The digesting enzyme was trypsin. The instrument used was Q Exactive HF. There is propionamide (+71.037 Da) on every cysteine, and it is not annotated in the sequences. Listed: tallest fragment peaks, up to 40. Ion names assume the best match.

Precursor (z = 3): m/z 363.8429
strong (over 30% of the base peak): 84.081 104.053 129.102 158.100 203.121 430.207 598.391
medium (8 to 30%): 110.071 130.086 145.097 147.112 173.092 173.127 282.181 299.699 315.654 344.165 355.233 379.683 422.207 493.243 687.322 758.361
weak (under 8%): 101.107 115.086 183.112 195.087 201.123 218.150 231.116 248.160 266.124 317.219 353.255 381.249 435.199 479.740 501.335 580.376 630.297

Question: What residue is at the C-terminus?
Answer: Lysine (K).

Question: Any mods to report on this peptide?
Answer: None to report.

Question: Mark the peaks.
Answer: 84.081 imm(K-NH3), 101.107 imm(K), 104.053 imm(M), 110.071 imm(H), 129.102 y1-H2O, 130.086 y1-NH3, 145.097 int. TA-CO, 147.112 y1, 173.092 int. TA, 173.127 int. VT-CO, 183.112 int. VT-H2O, 195.087 int. GH, 201.123 int. VT, 203.121 a2, 231.116 b2, 248.160 y2, 266.124 int. AGH, 315.654 y5²⁺, 344.165 y6²⁺, 379.683 y7²⁺, 422.207 y3, 430.207 y8²⁺, 479.740 y9²⁺, 493.243 y4, 630.297 y5, 687.322 y6, 758.361 y7

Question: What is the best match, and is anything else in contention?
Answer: MVTAGHACTK (very strong, 99%)

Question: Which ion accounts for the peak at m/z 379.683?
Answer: Peak at m/z 379.683, assigned y7²⁺: the last 7 residues (AGHACTK), charge 2+.

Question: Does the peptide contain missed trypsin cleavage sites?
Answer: Missed sites: 0.